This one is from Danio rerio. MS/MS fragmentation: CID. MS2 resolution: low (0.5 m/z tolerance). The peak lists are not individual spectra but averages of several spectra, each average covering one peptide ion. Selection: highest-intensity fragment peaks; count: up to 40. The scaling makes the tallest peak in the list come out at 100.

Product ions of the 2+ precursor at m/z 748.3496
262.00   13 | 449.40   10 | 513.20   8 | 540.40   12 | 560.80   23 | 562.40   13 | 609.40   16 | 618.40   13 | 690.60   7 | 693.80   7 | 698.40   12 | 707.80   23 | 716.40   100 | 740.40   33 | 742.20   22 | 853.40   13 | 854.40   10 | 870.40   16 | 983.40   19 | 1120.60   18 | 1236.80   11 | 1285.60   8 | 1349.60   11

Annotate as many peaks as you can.
262.00 y2+, 513.20 b4+, 540.40 y4+, 560.80 y9++, 618.40 y10++, 742.20 y6+, 853.40 y7-NH3+, 870.40 y7+, 983.40 y8+, 1120.60 y9+, 1349.60 b11+

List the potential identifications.
M(+15.99)IDHLQTTMFDK [99%]